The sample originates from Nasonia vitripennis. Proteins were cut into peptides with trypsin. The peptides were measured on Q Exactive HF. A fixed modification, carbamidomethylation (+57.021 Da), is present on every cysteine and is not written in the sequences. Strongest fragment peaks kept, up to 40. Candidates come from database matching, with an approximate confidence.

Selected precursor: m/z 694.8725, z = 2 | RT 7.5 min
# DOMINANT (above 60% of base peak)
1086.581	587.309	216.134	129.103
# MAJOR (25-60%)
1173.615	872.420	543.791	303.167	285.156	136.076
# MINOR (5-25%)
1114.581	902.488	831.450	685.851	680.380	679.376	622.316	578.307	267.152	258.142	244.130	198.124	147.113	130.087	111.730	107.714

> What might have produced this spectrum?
{"SKSPSAEKEVAQK": "very high"}

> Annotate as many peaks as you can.
129.103 y1-H2O; 1086.581 y10; 587.309 y11^2; 216.134 b2; 543.791 y10^2; 1173.615 y11; 303.167 b3; 285.156 b3-H2O; 147.113 y1; 578.307 y11-H2O^2; 130.087 y1-NH3; 258.142 y2-NH3; 831.450 y7; 198.124 b2-H2O; 1114.581 b11; 902.488 y8

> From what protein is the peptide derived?
Microtubule-associated protein futsch (A0A7M7HGD8), residues 2341 to 2353; the same sequence is also encoded elsewhere (other genes: 1).

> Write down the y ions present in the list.
y1, y7, y8, y10 and y11.